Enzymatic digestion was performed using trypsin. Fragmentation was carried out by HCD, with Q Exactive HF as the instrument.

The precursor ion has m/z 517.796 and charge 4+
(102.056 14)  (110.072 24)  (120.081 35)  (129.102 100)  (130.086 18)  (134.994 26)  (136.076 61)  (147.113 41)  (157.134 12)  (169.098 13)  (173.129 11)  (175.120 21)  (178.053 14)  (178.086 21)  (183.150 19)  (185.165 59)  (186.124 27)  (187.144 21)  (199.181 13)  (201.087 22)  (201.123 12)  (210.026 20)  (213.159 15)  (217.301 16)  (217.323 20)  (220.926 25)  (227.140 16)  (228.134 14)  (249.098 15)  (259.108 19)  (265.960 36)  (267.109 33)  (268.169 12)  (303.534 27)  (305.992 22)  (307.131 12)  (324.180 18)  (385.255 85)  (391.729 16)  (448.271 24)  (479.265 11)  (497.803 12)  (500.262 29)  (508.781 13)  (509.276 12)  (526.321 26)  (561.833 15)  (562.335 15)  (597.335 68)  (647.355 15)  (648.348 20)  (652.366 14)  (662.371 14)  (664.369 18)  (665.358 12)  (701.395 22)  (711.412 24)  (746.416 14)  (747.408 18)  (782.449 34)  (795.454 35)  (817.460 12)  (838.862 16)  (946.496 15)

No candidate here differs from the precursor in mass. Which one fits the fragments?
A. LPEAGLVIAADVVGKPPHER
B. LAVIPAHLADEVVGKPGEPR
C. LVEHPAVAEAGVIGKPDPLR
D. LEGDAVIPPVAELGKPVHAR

Option C. Series b and y, matched ions: 2 for A, 2 for B, 20 for C and 2 for D.

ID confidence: high
Peak labels: imm. E at 102.06 | imm. H at 110.07 | y1 at 175.12 | a2 at 185.17 | b2 at 213.16 | internal AGV at 228.13 | b6^2+ at 324.18 | y3 at 385.26 | y7^2+ at 391.73 | y8^2+ at 448.27 | b4 at 479.27 | y9^2+ at 497.80 | b10-H2O^2+ at 500.26 | b10^2+ at 509.28 | y10^2+ at 526.32 | y11^2+ at 561.83 | y11^2+ M+1 at 562.34 | y5 at 597.34 | b6 at 647.36 | y19^3+ at 652.37 | y14^2+ at 711.41 | b7 at 746.42 | y7 at 782.45 | y16^2+ at 795.45 | b8 at 817.46 | b9 at 946.50